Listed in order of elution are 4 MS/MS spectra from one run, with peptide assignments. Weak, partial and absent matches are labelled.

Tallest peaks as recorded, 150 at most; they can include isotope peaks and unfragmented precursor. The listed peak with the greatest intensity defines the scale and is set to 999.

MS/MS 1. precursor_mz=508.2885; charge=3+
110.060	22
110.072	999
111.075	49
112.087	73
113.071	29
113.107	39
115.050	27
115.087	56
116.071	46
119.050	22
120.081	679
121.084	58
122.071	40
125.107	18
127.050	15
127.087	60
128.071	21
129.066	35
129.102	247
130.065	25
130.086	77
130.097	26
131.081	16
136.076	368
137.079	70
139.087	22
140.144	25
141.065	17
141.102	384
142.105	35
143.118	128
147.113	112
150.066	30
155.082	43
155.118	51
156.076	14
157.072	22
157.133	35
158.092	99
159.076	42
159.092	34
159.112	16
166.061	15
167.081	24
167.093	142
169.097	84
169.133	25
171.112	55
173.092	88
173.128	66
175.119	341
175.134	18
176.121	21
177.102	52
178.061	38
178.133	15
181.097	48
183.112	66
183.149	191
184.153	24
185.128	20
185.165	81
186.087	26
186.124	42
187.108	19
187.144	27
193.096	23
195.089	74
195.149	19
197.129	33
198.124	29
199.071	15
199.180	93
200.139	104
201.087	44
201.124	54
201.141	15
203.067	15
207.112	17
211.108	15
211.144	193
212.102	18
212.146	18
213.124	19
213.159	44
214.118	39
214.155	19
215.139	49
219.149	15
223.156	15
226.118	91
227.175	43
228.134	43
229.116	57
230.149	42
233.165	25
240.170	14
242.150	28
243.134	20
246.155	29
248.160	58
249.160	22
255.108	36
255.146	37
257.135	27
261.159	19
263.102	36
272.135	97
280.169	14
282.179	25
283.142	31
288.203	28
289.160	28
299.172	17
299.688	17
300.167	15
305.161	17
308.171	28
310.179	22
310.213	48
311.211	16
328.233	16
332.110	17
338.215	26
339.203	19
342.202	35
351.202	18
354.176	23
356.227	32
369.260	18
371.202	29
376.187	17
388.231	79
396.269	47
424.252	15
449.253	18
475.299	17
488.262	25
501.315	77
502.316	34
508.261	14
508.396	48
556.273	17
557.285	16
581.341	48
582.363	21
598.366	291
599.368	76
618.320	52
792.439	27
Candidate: K(+57.02)GLFDLGHPLVNR
Confidence: low, 45%
Lower-ranked matches: (+57.02)-KGLFDLGHPLVNR (very low, 10%); KGLFD(+57.02)LGHPLVNR (very low, 10%); something else (very low, 35%)
Ion assignments for the leading candidate: immonium H 110.072, immonium H M+1 111.075, immonium R-NH3 112.087, b2-H2O 2+ 113.071, immonium F 120.081, immonium F M+1 121.084, y1-NH3 158.092, y1 175.119, y1 M+1 176.121, b2-NH3 226.118, y2-NH3 272.135, y2 289.160, y5 2+ 299.688, int(LGH) 308.171, int(PLV) 310.213, a3 328.233, b3-H2O 338.215, b3-NH3 339.203, b3 356.227, y3-NH3 371.202, int(LFD) 376.187, y3 388.231, int(PLVN) 424.252, y4 501.315, y4 M+1 502.316, y5-NH3 581.341, y5 598.366, y5 M+1 599.368, b5 618.320, y7 792.439

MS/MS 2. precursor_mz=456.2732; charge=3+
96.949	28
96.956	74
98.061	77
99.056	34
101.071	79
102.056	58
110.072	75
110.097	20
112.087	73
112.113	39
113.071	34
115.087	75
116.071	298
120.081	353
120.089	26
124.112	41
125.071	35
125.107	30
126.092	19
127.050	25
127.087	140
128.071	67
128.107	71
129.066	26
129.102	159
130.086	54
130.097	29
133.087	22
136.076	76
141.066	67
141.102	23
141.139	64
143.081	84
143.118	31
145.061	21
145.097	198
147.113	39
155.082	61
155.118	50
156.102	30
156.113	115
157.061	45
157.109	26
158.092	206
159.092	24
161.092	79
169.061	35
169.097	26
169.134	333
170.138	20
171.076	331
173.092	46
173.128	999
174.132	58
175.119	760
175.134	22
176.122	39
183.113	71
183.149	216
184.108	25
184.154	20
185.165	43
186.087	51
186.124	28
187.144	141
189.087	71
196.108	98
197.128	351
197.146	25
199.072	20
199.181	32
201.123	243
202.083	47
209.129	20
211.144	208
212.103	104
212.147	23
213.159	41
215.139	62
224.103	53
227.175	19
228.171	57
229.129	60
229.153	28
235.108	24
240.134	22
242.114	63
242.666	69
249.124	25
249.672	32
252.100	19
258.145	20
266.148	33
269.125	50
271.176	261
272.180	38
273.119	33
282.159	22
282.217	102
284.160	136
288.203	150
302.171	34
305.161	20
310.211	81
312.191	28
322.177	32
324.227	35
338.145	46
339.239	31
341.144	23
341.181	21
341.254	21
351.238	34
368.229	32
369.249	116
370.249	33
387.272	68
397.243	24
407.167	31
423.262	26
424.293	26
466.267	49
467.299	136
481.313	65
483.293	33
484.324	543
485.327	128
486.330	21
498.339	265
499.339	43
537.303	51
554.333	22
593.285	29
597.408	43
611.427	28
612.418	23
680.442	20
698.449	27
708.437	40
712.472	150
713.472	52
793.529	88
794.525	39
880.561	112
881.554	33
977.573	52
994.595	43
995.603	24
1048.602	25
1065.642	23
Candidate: ISTANSLT(-18.01)LPVLR
Confidence: moderate, 80%
Lower-ranked matches: ISTANS(-18.01)LTLPVLR (very low, 5%)
Ion assignments for the leading candidate: immonium R-NH3 112.087, y1-H2O 157.109, y1-NH3 158.092, a2 173.128, a2 M+1 174.132, y1 175.119, y1 M+1 176.122, b2-H2O 183.113, b2 201.123, y4 2+ 242.666, y2-NH3 271.176, y2-NH3 M+1 272.180, int(ANS) 273.119, b3-H2O 284.160, y2 288.203, b3 302.171, int(LT(-18.01)L) 310.211, y3 387.272, int(SLT(-18.01)L) 397.243, y4-NH3 467.299, y4 484.324, y4 M+1 485.327, y4 M+2 486.330, y5 597.408, y6 680.442, y7 793.529, y7 M+1 794.525, y8 880.561, y9-NH3 977.573, y9 994.595, y9 M+1 995.603, y10 1065.642

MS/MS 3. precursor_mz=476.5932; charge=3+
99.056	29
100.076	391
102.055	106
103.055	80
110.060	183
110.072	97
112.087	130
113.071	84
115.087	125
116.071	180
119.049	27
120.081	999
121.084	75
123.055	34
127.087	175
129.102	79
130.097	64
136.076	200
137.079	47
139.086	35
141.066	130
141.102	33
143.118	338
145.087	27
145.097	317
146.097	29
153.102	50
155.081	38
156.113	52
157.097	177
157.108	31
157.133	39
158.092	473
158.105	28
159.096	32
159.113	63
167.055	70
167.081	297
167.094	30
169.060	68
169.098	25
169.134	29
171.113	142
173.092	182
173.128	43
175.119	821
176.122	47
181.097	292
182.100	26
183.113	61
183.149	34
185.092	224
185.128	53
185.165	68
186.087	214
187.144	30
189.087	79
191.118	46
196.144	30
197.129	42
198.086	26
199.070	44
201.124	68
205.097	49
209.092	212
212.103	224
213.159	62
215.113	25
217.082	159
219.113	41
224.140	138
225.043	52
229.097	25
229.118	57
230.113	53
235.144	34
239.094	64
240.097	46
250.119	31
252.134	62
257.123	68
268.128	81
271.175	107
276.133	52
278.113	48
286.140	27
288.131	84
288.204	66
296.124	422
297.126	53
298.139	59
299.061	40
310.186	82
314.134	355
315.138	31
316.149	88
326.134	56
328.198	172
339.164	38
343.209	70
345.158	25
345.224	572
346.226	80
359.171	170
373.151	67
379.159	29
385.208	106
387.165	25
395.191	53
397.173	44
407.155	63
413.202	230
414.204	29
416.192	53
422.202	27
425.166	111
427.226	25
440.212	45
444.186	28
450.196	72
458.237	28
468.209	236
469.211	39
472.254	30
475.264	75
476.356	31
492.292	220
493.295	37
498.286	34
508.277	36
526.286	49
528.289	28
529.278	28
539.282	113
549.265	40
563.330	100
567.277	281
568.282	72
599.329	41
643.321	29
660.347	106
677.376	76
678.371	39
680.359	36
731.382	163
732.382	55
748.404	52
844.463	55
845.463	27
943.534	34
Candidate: ATPS(-18.01)EVLANAFGLR
Confidence: low, 50%
Lower-ranked matches: ATPSE(-18.01)VLANAFGLR (very low, 35%); AT(-18.01)PSEVLANAFGLR (very low, 5%)
Ion assignments for the leading candidate: immonium E 102.055, immonium R-NH3 112.087, immonium F 120.081, immonium F M+1 121.084, a2 145.097, b2-H2O 155.081, y1-H2O 157.108, y1-NH3 158.092, y1-NH3 M+1 159.096, b2 173.092, y1 175.119, y1 M+1 176.122, int(TPS(-18.01)-H2O) 250.119, b3-H2O 252.134, int(ANA) 257.123, int(TPS(-18.01)) 268.128, y2-NH3 271.175, int(AFG) 276.133, int(PS(-18.01)E-H2O) 278.113, y2 288.204, int(PS(-18.01)E) 296.124, int(PS(-18.01)E) M+1 297.126, int(S(-18.01)EV) 298.139, y3-NH3 328.198, b4 339.164, y3 345.224, y3 M+1 346.226, int(PS(-18.01)EV) 395.191, int(TPS(-18.01)E) 397.173, a5 440.212, b5-H2O 450.196, b5 468.209, b5 M+1 469.211, y4 492.292, y4 M+1 493.295, int(PS(-18.01)EVL) 508.277, a6 539.282, b6-H2O 549.265, y5 563.330, b6 567.277, b6 M+1 568.282, y6-NH3 660.347, y6 677.376, b7 680.359, y7-NH3 731.382, y7-NH3 M+1 732.382, y7 748.404, y8-NH3 844.463, y8-NH3 M+1 845.463, y9-NH3 943.534

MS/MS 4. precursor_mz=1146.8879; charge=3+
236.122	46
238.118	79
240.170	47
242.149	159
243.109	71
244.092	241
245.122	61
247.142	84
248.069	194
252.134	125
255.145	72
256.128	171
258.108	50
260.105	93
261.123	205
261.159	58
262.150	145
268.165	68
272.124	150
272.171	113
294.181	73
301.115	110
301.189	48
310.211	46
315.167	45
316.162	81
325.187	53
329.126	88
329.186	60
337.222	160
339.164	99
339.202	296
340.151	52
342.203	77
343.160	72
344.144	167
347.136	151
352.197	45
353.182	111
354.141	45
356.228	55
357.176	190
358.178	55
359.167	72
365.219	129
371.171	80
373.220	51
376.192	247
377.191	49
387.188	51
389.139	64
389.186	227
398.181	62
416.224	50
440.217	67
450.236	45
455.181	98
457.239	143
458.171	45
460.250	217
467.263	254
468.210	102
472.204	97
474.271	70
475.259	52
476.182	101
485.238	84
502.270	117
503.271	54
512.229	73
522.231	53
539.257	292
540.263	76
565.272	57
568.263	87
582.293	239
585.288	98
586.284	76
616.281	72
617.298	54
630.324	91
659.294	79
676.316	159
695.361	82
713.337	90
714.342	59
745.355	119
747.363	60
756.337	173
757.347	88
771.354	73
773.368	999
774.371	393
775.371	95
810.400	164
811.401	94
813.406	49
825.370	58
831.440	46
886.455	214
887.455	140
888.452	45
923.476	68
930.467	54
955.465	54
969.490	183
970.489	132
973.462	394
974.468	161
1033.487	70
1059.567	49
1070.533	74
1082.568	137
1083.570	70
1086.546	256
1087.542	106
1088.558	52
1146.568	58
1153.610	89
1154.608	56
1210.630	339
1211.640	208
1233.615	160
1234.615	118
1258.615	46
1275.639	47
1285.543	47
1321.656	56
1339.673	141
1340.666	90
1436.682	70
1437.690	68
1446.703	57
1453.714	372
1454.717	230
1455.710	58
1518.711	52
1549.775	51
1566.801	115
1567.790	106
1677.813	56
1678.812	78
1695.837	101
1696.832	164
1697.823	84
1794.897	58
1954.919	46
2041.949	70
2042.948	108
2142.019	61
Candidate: YPQLQDLDLFVSC(+57.02)VEINEGALM(+15.99)LPHYNSR at M+1
Confidence: moderate, 80%
Lower-ranked matches: YPQLQDLDLFVSC(+57.02)VEIN(+0.98)EGALM(+15.99)LPHYNSR (very low, 5%)
Ion assignments for the leading candidate: int(GAL) 242.149, y2-NH3 245.122, int(EGA) 258.108, b2 261.123, y2 262.150, int(NEG) 301.115, int(VSC(+57.02)-H2O) 329.126, int(PQL) 339.202, int(LDL) 342.203, int(DLD) 344.144, int(VSC(+57.02)) 347.136, int(LQD) 357.176, int(M(+15.99)LP) 358.178, y3-NH3 359.167, b3-H2O 371.171, y3 376.192, y6 2+ 387.188, int(GALM(+15.99)) 389.186, int(PHY) 398.181, int(PQLQ) 467.263, int(QDLD) 472.204, a4 474.271, int(SC(+57.02)VE) 476.182, b4-NH3 485.238, b4 502.270, b4 M+1 503.271, int(PHYN) 512.229, y4-NH3 522.231, y4 539.257, y4 M+1 540.263, y9-NH3 2+ 565.272, b5 630.324, y5-NH3 659.294, y5 676.316, b6 745.355, y6-NH3 756.337, y6 773.368, y6 M+1 774.371, y6 M+2 775.371, y7 886.455, y7 M+1 887.455, y7 M+2 888.452, y8-CH4SO 969.490, y8-CH4SO M+1 970.489, b8 973.462, b8 M+1 974.468, y8 1033.487, y9-CH4SO 1082.568, y9-CH4SO M+1 1083.570, b9 1086.546, b9 M+1 1087.542, y10-CH4SO 1153.610, y10-CH4SO M+1 1154.608, y11-CH4SO 1210.630, y11-CH4SO M+1 1211.640, b10 1233.615, b10 M+1 1234.615, y12-CH4SO 1339.673, y12-CH4SO M+1 1340.666, y13-CH4SO 1453.714, y13-CH4SO M+1 1454.717, y13-CH4SO M+2 1455.710, y14-CH4SO 1566.801, b14 1678.812, y15-CH4SO 1695.837, y15-CH4SO M+1 1696.832, y15-CH4SO M+2 1697.823

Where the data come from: Proteins were digested with trypsin. The technique used to fragment the peptides was HCD.